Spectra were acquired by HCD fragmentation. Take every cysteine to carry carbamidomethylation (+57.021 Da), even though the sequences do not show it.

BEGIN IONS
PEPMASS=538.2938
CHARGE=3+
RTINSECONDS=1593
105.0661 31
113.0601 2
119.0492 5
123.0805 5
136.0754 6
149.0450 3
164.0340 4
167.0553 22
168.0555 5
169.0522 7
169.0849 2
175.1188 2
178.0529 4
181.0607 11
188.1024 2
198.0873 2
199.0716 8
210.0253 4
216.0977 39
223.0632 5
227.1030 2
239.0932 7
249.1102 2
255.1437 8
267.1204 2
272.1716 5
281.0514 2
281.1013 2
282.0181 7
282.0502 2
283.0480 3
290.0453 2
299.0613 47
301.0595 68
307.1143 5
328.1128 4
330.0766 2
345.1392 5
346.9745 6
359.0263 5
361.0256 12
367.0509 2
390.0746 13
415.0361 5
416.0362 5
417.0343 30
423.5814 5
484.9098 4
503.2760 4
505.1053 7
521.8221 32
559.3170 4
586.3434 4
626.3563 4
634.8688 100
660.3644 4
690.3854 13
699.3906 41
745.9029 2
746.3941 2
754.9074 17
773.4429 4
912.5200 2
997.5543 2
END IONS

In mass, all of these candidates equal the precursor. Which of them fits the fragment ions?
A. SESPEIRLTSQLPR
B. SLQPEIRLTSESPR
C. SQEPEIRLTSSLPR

C - SQEPEIRLTSSLPR.

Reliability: almost certain
Fragment ions: 175.12 (y(1)), 188.10 (a(2)), 198.09 (b(2)-H2O), 199.07 (b(2)-NH3), 216.10 (b(2)), 227.10 (int EP), 255.14 (y(2)-NH3), 272.17 (y(2)), 328.11 (b(3)-NH3), 345.14 (b(3)), 423.58 (y(11) 3+), 521.82 (y(9) 2+), 559.32 (y(5)), 586.34 (y(10) 2+), 626.36 (y(11)-NH3 2+), 634.87 (y(11) 2+), 660.36 (y(6)), 690.39 (y(12)-H2O 2+), 699.39 (y(12) 2+), 754.91 (y(13)-NH3 2+), 912.52 (y(8)-NH3)